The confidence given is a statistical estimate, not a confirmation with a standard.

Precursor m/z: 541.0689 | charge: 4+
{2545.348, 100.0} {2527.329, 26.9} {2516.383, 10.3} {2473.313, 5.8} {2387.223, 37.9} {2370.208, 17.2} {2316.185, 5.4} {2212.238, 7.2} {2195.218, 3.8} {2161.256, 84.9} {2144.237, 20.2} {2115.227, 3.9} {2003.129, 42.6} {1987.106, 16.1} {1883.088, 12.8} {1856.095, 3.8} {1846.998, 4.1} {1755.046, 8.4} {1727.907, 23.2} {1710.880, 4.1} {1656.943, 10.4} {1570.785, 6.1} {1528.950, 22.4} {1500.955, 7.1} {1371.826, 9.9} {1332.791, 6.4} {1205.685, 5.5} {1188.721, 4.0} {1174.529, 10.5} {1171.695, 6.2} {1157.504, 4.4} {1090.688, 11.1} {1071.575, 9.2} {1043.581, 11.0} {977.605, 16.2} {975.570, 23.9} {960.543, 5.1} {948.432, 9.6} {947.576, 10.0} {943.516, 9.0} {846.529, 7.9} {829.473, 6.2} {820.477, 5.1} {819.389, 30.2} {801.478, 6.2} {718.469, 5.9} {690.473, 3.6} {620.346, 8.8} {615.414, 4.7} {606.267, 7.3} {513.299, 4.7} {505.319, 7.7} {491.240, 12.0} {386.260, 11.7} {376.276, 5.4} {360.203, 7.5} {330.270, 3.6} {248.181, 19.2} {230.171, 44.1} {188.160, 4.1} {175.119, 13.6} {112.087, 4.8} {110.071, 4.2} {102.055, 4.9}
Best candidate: [TMT6plex]-RGSIGENQIK[TMT6plex]DEK[TMT6plex]
Est. probability: 0.90
Modified residues: a TMT 6/10/11-plex tag on the N-terminus, a TMT 6/10/11-plex tag on K10 and a TMT 6/10/11-plex tag on K13
Molecular formula: C84[13C]12H164N23[15N]3O29
Intensity explained: 29%
Protein match: Isoform 4 of Caldesmon (CALD1, Q05682-4)
Taxon: Homo sapiens
Assignments:
ion	m/z
y1	376.276
y2	505.319
y3	620.346
y4	977.605
y5	1090.688
y7	1332.791
b6	829.473
b7	943.516
b8	1071.575
b11	1656.943
b3-NH3	513.299
a6	801.478
a8	1043.581
prec	2161.256
E immonium	102.055
R-NH3 immonium	112.087
whole tag	230.171

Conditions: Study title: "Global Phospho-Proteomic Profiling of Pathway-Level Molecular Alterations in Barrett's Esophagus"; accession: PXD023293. The sample derives from Homo sapiens. Sample details: material: esophageal biopsy; multiplexed: Barrett's esophagus, paired adjacent normal and non-Barrett's control biopsies. For digestion, trypsin was used. Data acquired on Q Exactive HF-X. Multiply charged fragments may be listed at their singly charged m/z, since the data were charge-deconvoluted.